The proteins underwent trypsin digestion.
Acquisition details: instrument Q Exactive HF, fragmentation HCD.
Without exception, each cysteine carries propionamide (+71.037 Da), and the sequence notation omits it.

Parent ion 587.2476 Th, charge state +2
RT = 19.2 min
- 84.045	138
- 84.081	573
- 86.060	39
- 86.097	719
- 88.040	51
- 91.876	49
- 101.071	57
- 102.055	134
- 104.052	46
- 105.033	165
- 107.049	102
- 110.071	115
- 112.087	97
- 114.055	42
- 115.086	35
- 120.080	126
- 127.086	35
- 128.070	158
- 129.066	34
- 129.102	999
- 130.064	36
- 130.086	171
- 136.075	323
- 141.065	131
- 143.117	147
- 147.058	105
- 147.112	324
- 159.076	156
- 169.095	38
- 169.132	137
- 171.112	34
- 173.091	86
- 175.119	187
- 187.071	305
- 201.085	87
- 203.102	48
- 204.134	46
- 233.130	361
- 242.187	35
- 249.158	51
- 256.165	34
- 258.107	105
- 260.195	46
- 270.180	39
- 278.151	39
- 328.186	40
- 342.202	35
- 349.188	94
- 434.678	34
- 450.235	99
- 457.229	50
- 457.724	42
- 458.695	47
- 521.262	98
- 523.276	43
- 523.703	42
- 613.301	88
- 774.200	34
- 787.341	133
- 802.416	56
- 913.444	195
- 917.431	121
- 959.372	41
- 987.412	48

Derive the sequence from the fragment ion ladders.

Precursor record: m/z 587.2476 | charge 2+ | neutral mass 1172.481 Da.

y ions read from the C-terminal end; the starting point is water plus a proton (19.018):
y1 147.112: +128.094 = K
y2 278.151: +131.039 = M
y3 349.188: +71.037 = A
y4 450.235: +101.047 = T
y5 613.301: +163.066 = Y
y6 787.341: +174.040 = C(+71.04)
y8 987.412: +200.071 = a gap that could be A + E
What remains between the final y ion and the whole peptide (MH+)? 186.08 = a gap that could be W, or A + D, or E + G

Starting from a proton (1.007), the b series reads from the N-terminus:
b(n) 187.071: +186.064 = a gap that could be W, or A + D, or E + G
b(n) 258.107: +71.036 = A

b 258.107 plus y 787.341 differs from the neutral mass plus two protons by 129.05 = E

Reading, N- to C-terminus: [gap 186.064]AECYTAMK (unresolved stretches are given as masses).

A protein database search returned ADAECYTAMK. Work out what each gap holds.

186.064 = AD (calculated 186.064)
Whole peptide: calculated 1172.484 Da, measured 1172.481.

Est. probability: 0.99
Peak identities: 84.045 is immonium E-H2O; 84.081 is immonium K-NH3; 88.040 is immonium D; 102.055 is immonium E; 104.052 is immonium M; 129.102 is y1-H2O+; 130.086 is y1-NH3+; 136.075 is immonium Y; 147.112 is y1+; 159.076 is a2+; 187.071 is b2+; 258.107 is b3+; 278.151 is y2+; 349.188 is y3+; 450.235 is y4+; 458.695 is y7++; 613.301 is y5+; 787.341 is y6+; 987.412 is y8+